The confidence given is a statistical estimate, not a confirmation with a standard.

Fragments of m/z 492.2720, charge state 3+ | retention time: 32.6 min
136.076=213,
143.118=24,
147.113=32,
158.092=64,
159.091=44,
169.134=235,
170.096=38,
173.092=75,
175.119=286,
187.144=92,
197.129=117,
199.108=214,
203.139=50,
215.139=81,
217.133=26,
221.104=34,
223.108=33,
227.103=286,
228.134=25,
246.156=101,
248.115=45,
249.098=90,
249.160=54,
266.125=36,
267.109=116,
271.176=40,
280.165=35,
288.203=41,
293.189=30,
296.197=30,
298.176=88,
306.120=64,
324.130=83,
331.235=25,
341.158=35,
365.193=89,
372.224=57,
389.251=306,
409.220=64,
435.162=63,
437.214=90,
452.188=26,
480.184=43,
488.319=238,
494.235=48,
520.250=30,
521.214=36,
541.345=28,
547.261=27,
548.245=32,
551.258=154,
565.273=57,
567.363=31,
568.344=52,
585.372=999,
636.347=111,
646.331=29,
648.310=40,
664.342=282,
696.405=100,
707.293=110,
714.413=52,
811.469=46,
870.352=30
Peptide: VQHEGLPEPVTLR
P(correct): 99%
Alternatives: none in contention
Mods: none | Chemical formula: C65H107N19O20 | Monoisotopic mass: 1473.7940 Da | Precursor mass error: +0.1 ppm | Intensity explained: 77% | Backbone bonds with an ion: 11 of 12 | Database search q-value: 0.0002 | Order taken from the database: V1-Q2
Marked peaks:
136.076=213 "unknown",
143.118=24 "unknown",
147.113=32 "unknown",
158.092=64 "y1-NH3",
159.091=44 "unknown",
169.134=235 "int PV-CO",
170.096=38 "unknown",
173.092=75 "unknown",
175.119=286 "y1",
187.144=92 "int TL-CO",
197.129=117 "int PV",
199.108=214 "int PE-CO",
203.139=50 "unknown",
215.139=81 "int TL",
217.133=26 "unknown",
221.104=34 "unknown",
223.108=33 "unknown",
227.103=286 "int PE",
228.134=25 "b2",
246.156=101 "unknown",
248.115=45 "unknown",
249.098=90 "int HE-H2O",
249.160=54 "unknown",
266.125=36 "int QH",
267.109=116 "int HE",
271.176=40 "y2-NH3",
280.165=35 "int PVT-H2O",
288.203=41 "y2",
293.189=30 "y5(2+)",
296.197=30 "unknown",
298.176=88 "int PVT",
306.120=64 "int HEG-H2O",
324.130=83 "int HEG",
331.235=25 "unknown",
341.158=35 "unknown",
365.193=89 "b3",
372.224=57 "y3-NH3",
389.251=306 "y3",
409.220=64 "unknown",
435.162=63 "unknown",
437.214=90 "int HEGL",
452.188=26 "int QHEG",
480.184=43 "unknown",
488.319=238 "y4",
494.235=48 "b4",
520.250=30 "unknown",
521.214=36 "unknown",
541.345=28 "unknown",
547.261=27 "unknown",
548.245=32 "unknown",
551.258=154 "b5",
565.273=57 "unknown",
567.363=31 "y5-H2O",
568.344=52 "y5-NH3",
585.372=999 "y5",
636.347=111 "a6",
646.331=29 "b6-H2O",
648.310=40 "unknown",
664.342=282 "b6",
696.405=100 "y6-H2O",
707.293=110 "unknown",
714.413=52 "y6",
811.469=46 "y7",
870.352=30 "unknown"

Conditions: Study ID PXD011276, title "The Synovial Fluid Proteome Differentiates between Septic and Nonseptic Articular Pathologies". The sample analysed here came from Equus caballus. Conditions of this sample: material: synovial fluid; health: osteoarthritis; extract: ProteoMiner low-abundance protein enrichment, on-bead tryptic digest. enzyme=trypsin. What were the spectra measured on? Q Exactive.